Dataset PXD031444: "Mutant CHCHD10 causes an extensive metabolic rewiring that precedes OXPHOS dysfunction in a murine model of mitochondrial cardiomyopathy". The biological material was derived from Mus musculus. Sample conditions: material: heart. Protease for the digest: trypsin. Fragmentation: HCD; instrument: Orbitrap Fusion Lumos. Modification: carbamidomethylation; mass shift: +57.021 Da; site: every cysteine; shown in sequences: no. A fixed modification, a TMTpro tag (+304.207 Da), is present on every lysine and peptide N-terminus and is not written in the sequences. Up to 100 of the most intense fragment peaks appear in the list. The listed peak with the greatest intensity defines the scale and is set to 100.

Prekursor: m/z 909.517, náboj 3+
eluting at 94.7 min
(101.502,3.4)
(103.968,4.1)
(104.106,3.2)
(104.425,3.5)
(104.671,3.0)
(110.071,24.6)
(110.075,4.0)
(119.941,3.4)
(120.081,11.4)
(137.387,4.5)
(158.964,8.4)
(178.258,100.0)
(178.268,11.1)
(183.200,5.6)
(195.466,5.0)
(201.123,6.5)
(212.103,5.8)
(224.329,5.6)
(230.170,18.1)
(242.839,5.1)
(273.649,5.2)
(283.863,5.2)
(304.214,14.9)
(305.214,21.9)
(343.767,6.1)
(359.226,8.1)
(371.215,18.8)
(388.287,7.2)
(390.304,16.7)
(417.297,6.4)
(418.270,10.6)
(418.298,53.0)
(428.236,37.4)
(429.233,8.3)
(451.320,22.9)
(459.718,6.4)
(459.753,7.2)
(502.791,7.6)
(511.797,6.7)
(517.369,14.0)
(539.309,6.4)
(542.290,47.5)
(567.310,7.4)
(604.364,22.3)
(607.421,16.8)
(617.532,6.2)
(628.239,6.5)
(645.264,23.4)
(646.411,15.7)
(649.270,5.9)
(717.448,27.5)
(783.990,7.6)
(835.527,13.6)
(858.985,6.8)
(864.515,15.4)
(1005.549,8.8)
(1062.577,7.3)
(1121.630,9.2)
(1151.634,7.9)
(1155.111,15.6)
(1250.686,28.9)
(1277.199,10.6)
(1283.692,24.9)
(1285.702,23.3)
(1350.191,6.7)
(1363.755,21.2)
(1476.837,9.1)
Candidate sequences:
* IVEAFGTEVLLENGDIDRK (confidence 0.99)
Modified residues: only the fixed ones; Elemental formula: C109[13C]14H202N26[15N]4O38; Explained intensity: 38%; Bonds covered: 13 of 18; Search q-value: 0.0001; From protein: Dephospho-CoA kinase domain-containing protein (Dcakd, Q8BHC4); Taxon: Mus musculus; Order not fixed by the main ion series: G6-E8, N13-D15, I16-D17
Fragment ions: immonium F (120.081), y2++ (304.214), whole tag (305.214), a1 (390.304), y4++ (418.270), b1 (418.298), y1 (451.320), b2 (517.369), y2 (607.421), b3 (646.411), b4 (717.448), y4 (835.527), b5 (864.515), y15++ (1005.549), y7 (1121.630), b8 (1151.634), y18++ (1155.111), b9 (1250.686), b10 (1363.755), b11 (1476.837)